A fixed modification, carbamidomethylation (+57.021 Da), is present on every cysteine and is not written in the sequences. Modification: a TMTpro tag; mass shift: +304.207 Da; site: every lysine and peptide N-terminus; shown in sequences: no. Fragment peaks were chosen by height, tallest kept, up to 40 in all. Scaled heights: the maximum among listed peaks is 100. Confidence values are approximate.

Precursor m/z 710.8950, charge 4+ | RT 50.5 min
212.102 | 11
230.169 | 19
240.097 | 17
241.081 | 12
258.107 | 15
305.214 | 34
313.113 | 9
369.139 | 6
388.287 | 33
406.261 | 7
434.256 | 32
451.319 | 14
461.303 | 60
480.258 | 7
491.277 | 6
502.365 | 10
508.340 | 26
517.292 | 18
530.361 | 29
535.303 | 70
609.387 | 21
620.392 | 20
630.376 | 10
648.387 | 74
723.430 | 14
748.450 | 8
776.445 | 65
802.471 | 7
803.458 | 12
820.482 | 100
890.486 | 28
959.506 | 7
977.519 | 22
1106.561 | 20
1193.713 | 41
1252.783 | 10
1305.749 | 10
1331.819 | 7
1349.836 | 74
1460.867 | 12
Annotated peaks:
  451.319 y1
  508.340 y2
  609.387 y3
  723.430 y4
  820.482 y5
  1252.783 y6
  1349.836 y7
  434.256 b1
  535.303 b2
  648.387 b3
  776.445 b4
  890.486 b5
  977.519 b6
  1106.561 b7
  802.471 y5-18
  803.458 y5-17
  1331.819 y7-18
  1460.867 y8-17
  517.292 b2-18
  630.376 b3-18
  959.506 b6-18
  406.261 a1
  620.392 a3
  748.450 a4
  212.102 internal PN
  240.097 internal EQ-18
  258.107 internal EQ
  502.365 internal PK-28
  530.361 internal PK
  305.214 intact tag
Candidate: ETLQNSEQEQPKPNTGK [99%]
Mods: only the fixed ones
Monoisotopic mass: 2839.5497 Da
Intensity explained: 80%
Bond coverage: 14 of 16
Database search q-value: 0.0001
Source protein: Leucine-rich repeat flightless-interacting protein 1 (Lrrfip1, Q3UZ39)
Organism: Mus musculus
Neutral mass: 2839.551 Da
Residues whose order the peaks leave open: Q8-Q10

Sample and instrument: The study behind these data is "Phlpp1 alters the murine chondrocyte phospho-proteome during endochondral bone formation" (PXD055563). Sample origin: Mus musculus. Proteins were proteolysed with trypsin. Instrument used: Orbitrap Fusion Lumos.